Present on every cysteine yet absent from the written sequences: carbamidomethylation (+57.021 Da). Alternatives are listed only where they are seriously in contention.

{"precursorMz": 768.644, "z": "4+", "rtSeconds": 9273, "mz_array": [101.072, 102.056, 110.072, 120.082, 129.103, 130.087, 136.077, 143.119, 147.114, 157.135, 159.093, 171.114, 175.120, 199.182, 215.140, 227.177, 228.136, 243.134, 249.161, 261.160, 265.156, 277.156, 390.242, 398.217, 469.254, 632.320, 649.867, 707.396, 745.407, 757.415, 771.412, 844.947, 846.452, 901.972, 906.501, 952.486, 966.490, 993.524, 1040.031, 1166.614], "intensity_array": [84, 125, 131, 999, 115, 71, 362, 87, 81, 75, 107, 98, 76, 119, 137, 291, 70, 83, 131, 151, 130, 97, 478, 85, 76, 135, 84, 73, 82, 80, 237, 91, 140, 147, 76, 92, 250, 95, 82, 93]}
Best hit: RQEEIYRPLINEFNEFFTIYAHNK [high]
Mods: none
Formula: C142H207N37O40
Theoretical neutral mass: 3070.5301 Da
Explained intensity: 76%
Protein: ATP synthase complex assembly protein (CAALFM_C102290CA, A0A1D8PCP8)
Position in protein: 238-261
Species: Candida albicans
Observed mass: 3070.547 Da
Order not fixed by the main ion series: R1-I10, N11-E12
Ions assigned: 101.072 (Q immonium) | 102.056 (E immonium) | 110.072 (H immonium) | 120.082 (F immonium) | 129.103 (y1-H2O) | 130.087 (y1-NH3) | 136.077 (Y immonium) | 147.114 (y1) | 199.182 (internal-LI-CO) | 215.140 (internal-TI) | 227.177 (internal-LI) | 228.136 (internal-IN) | 243.134 (internal-EI) | 249.161 (internal-IY-CO) | 261.160 (y2) | 277.156 (internal-IY) | 398.217 (y3) | 469.254 (y4) | 632.320 (y5) | 649.867 (b10^2+) | 745.407 (y6) | 771.412 (b12^2+) | 844.947 (b13^2+) | 846.452 (y7) | 901.972 (b14^2+) | 966.490 (b15^2+) | 993.524 (y8) | 1040.031 (b16^2+)

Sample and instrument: The sample derives from Candida albicans. The study examines how loss of the main mitochondrial RNA-degrading complex (mtEXO) changes the mitochondrial proteome of Candida albicans. Proteins from mitochondria isolated from mutant and control strains were compared by LC-MS/MS. Sample conditions: material: isolated mitochondria; extract: FASP trypsin digest. Cleavage enzyme: trypsin. Acquired on LTQ Orbitrap Elite with HCD.